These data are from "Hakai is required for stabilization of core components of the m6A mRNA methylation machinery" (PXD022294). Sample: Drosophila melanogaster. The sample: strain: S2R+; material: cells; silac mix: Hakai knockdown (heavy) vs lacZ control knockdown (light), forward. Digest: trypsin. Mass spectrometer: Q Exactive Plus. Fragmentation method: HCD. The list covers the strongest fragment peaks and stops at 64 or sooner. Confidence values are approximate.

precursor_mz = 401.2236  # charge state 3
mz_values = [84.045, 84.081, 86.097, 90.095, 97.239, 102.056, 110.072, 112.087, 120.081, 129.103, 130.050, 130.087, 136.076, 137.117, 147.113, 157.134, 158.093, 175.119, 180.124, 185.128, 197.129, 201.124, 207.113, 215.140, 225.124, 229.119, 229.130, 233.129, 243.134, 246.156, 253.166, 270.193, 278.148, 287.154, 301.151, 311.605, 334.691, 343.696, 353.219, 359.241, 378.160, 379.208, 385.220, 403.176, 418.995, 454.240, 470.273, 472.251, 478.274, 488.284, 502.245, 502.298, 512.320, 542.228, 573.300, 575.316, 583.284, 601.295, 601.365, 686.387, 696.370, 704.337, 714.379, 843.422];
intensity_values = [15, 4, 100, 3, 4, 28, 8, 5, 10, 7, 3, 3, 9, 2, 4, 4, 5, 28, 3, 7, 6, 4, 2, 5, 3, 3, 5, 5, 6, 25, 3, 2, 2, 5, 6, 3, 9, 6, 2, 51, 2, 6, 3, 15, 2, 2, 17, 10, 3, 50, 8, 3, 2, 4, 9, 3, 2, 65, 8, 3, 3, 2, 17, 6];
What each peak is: 175.119 y1 +R, 246.156 y2 +A, 359.241 y3 +L, 180.124 y3²⁺, 488.284 y4 +E, 601.365 y5 +L, 270.193 b2 +LR, 385.220 b3 +D, 472.251 b4 +S, 601.295 b5 +E, 301.151 b5²⁺, 714.379 b6 +L, 843.422 b7 +E, 158.093 y1-NH3, 229.130 y2-NH3, 470.273 y4-H2O, 253.166 b2-NH3, 454.240 b4-H2O, 583.284 b5-H2O, 696.370 b6-H2O, 573.300 a5, 686.387 a6, 157.134 int LA-CO, 185.128 int LA, 215.140 int EL-CO, 225.124 int EL-H2O, 243.134 int EL, 84.045 imm(E-H2O), 86.097 imm(L/I), 102.056 imm(E), 112.087 imm(R-NH3)
Leading candidate: LRDSELELAR [99%]
Modifications: none
Theoretical neutral mass: 1200.6463 Da
Backbone bonds with an ion: 8 of 9
Source protein: Protein peanut (pnut, P40797)
Position in protein: 463-472
Neutral mass: 1200.649 Da
Residues whose order the peaks leave open: L1-R2